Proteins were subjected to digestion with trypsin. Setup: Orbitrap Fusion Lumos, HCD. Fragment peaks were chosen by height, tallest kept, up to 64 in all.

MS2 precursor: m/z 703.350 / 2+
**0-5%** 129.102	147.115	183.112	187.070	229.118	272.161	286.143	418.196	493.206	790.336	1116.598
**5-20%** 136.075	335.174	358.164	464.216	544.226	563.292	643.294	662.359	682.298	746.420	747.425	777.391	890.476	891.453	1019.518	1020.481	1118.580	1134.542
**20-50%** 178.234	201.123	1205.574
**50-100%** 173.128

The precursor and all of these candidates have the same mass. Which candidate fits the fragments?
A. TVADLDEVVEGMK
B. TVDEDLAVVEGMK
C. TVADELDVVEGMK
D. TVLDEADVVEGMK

C
Matched b and y ions stand at 10 for A, 7 for B, 12 for C and 8 for D.

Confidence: very strong
Annotation: 147.115 is y1; 335.174 is y3; 464.216 is y4; 563.292 is y5; 662.359 is y6; 777.391 is y7; 890.476 is y8; 1019.518 is y9; 1134.542 is y10; 1205.574 is y11; 201.123 is b2; 272.161 is b3; 129.102 is y1-H2O; 183.112 is b2-H2O; 173.128 is a2; 229.118 is internal LD; 286.143 is internal VAD; 358.164 is internal DEL